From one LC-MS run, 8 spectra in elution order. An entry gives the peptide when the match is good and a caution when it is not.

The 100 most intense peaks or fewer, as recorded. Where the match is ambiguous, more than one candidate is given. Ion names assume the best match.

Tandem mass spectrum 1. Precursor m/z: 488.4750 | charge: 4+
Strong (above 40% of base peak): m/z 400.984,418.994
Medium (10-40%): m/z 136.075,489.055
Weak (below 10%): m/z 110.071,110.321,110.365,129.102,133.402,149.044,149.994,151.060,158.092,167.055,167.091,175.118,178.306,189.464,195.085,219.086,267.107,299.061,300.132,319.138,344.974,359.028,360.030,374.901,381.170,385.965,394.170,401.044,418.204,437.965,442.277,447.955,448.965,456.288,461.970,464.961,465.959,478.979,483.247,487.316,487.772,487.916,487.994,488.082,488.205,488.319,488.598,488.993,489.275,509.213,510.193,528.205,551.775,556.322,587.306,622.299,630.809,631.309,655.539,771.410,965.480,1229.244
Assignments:
Imm-H: 110.071
Imm-Y: 136.075
y1-NH3: 158.092
y1: 175.118
b2: 267.107
b10+++: 394.170
y4: 442.277
y8++: 483.247
b5-H2O: 510.193
b5: 528.205
y9++: 551.775
y5: 556.322
y10++: 587.306
y11-NH3++: 622.299
y11++: 630.809
y11++ 13C: 631.309
y7: 771.410
y8: 965.480
Possible peptides: {"HESSSYSAHH(+57.02)SQNGPIR": "90%"}
Mods: carbamidomethylation on H10 | Precursor neutral mass: 1949.871 Da

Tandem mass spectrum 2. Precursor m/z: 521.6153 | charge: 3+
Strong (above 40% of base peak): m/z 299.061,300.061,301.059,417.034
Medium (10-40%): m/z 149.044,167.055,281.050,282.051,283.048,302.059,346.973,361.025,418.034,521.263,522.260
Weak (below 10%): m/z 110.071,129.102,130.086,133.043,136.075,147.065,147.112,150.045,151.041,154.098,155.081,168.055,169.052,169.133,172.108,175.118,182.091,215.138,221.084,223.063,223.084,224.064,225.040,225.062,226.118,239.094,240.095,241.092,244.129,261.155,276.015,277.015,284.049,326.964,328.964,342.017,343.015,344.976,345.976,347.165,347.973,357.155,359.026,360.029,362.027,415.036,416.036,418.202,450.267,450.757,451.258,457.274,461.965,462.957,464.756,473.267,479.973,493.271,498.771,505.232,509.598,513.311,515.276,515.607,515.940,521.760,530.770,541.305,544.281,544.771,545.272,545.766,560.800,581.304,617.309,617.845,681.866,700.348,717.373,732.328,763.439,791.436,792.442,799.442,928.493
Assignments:
Imm-H: 110.071
y1-H2O: 129.102
y1-NH3: 130.086
Imm-C(cam): 133.043
y1: 147.112
a2: 172.108
b2-H2O: 182.091
y2-NH3: 244.129
y2: 261.155
y4: 457.274
b8-NH3++: 464.756
b8++: 473.267
p-H2O+++: 515.276
p-NH3+++: 515.607
p-NH3+++ 13C: 515.940
b9-H2O++: 544.281
b9-NH3++: 544.771
b9-NH3++ 13C: 545.272
y9++: 560.800
b5-NH3: 581.304
y5: 617.309
y11++: 681.866
y12++: 717.373
b7-NH3: 791.436
b7-NH3 13C: 792.442
b8-NH3: 928.493
Possible peptides: {"QAEIRPLHC(+57.02)PVNK at M+1": "90%"}
Mods: carbamidomethylation on C9 | Precursor neutral mass: 1561.824 Da (M+1 peak)

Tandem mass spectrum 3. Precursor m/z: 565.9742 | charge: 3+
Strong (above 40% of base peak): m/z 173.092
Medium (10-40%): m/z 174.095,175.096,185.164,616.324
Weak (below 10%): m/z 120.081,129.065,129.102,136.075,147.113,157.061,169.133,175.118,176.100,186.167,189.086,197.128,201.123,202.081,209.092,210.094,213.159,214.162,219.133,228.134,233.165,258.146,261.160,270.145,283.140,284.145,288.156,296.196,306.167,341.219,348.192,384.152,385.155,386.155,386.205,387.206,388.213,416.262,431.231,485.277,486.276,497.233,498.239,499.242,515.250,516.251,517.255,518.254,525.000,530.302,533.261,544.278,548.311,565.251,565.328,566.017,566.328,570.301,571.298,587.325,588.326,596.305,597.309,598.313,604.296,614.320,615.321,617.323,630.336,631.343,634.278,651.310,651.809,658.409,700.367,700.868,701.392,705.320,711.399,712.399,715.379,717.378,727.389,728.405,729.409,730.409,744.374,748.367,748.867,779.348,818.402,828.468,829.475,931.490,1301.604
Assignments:
a2: 169.133
y1: 175.118
b2: 197.128
b3: 296.196
y3: 416.262
y12++: 700.367
y12++ 13C: 700.868
Possible peptides: {"VPVPKEDGTDQLQLR at M+1": "70%"}
Precursor neutral mass: 1694.901 Da (M+1 peak)

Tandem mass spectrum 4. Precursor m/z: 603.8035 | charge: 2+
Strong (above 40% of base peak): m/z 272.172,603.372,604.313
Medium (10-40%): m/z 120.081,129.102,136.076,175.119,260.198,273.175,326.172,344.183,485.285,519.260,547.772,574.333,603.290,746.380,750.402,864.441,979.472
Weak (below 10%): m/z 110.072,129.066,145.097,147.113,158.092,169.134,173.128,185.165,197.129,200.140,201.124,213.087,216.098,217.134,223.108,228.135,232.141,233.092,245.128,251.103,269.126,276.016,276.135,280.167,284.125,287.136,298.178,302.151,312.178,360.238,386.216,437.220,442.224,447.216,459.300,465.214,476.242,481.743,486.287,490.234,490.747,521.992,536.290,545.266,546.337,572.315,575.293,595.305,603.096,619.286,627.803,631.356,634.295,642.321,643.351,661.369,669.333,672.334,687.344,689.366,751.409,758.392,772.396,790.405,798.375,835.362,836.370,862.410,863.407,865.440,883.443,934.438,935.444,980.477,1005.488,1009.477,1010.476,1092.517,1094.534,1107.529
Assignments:
Imm-F: 120.081
Imm-Y: 136.076
y1-NH3: 158.092
a2: 169.134
y1: 175.119
b2: 197.129
y2: 272.172
y2 13C: 273.175
int(PAD): 284.125
int(PFG): 302.151
int(PFGY): 465.214
y6: 642.321
y8: 862.410
y8 13C: 863.407
b9: 934.438
b9 13C: 935.444
y9: 1009.477
y9 13C: 1010.476
Possible peptides: {"VPFGYSPADPR at M+1": "99%"}
Mods: none | Precursor neutral mass: 1205.592 Da (M+1 peak)

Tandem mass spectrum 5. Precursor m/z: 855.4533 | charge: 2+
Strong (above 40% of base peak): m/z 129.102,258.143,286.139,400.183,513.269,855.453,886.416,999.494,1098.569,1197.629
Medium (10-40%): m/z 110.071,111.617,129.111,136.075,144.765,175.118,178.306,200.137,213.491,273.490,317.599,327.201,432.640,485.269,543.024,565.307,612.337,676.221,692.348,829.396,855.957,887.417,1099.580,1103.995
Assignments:
Imm-H: 110.071
a1: 129.102
a2: 258.143
b2: 286.139
int(NIV): 327.201
b3: 400.183
a4: 485.269
b4: 513.269
b5: 612.337
y7: 692.348
y8: 829.396
p++: 855.453
p++ 13C: 855.957
y9: 886.416
y9 13C: 887.417
y10: 999.494
y11: 1098.569
y11 13C: 1099.580
y12: 1197.629
Possible peptides: {"(+57.02)-VENIVVIGHSAC(+57.02)GGIK": "70%"}
Precursor neutral mass: 1708.892 Da

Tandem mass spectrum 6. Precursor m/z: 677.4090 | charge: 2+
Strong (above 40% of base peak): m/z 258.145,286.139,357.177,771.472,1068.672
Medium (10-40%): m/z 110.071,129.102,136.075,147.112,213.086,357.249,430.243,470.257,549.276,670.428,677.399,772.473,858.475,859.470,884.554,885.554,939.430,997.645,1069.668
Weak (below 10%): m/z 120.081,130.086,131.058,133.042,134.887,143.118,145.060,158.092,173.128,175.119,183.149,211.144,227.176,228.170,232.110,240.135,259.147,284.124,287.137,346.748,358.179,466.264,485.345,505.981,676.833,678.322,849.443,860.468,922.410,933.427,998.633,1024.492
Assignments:
y1-H2O: 129.102
y1-NH3: 130.086
a1: 145.060
y1: 147.112
int(PI-CO): 183.149
int(PI): 211.144
int(LI): 227.176
a2: 258.145
a2 13C: 259.147
b2: 286.139
int(TGQ): 287.137
b3: 357.177
y3: 357.249
b3 13C: 358.179
b4: 470.257
y4: 485.345
y6: 670.428
y7: 771.472
y7 13C: 772.473
y8: 884.554
y8 13C: 885.554
y9: 997.645
y10: 1068.672
y10 13C: 1069.668
Possible peptides: {"(+57.02)-DIALITGQKPIK": "60%", "D(+57.02)IALITGQKPIK": "5%"}
Positional isomers that this scan does not fully resolve.
Precursor neutral mass: 1352.803 Da

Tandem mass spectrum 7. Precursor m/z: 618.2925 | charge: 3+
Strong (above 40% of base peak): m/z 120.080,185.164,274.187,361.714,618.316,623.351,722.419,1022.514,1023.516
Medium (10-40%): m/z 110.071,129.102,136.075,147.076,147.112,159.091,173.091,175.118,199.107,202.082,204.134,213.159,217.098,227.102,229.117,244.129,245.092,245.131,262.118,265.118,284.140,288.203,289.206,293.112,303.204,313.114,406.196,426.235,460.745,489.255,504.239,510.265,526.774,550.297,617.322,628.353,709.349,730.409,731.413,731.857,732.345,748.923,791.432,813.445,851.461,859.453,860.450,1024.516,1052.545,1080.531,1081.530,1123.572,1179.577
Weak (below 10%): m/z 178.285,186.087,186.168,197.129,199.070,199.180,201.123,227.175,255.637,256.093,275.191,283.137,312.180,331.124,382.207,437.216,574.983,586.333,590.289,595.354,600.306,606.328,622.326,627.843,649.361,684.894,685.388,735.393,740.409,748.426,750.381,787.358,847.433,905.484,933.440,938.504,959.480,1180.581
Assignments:
Imm-H: 110.071
Imm-F: 120.080
y1-H2O: 129.102
Imm-Y: 136.075
y1: 147.112
Imm-W: 159.091
y2: 204.134
b2-NH3: 245.092
b2: 262.118
y3: 303.204
y11++: 590.289
y7: 709.349
y13++: 731.857
y9: 933.440
y11: 1179.577
y11 13C: 1180.581
Possible peptides: {"FNEPWVFSHAGYDVGK": "95%"}
Mods: none | Precursor neutral mass: 1851.856 Da

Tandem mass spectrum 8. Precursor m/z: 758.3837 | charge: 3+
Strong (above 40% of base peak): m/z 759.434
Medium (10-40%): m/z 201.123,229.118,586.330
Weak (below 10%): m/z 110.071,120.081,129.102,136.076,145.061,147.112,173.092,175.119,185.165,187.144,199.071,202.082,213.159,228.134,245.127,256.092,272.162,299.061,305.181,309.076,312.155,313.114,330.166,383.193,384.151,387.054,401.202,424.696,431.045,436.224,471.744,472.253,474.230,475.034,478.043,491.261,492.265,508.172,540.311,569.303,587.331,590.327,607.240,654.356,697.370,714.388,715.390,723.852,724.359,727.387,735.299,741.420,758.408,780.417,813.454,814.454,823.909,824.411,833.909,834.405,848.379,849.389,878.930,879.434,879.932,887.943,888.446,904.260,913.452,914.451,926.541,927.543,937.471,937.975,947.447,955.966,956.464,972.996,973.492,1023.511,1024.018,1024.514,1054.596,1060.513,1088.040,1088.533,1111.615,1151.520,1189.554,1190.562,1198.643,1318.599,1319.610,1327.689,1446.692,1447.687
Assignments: -
Possible peptides: no confident match
Precursor neutral mass: 2272.129 Da

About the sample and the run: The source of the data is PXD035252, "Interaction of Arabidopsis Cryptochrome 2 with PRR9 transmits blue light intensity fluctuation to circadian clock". This one is from Arabidopsis thaliana. The study asks how blue light intensity reaches the Arabidopsis circadian clock, showing that CRY2 binds the clock protein PRR9 and limits its phosphorylation. Immunoprecipitation-mass spectrometry of PRR9-GFP from blue-light-exposed transgenic seedlings, in biological replicates, was used to map in vivo PRR9 phosphorylation sites. Conditions of this sample: genotype: PRR9:PRR9-GFP transgenic; material: seedlings; treatment: blue light 40 µmol m-2 s-1; time: 5 h blue light from ZT0 (ZT5); medium: MS medium with 3% sucrose; extract: GFP-Trap immunoprecipitation of PRR9-GFP, on-bead trypsin digest. Peptides were produced with trypsin as the protease. The peptide ions were fragmented by HCD; the mass spectrometer was Orbitrap Fusion Lumos.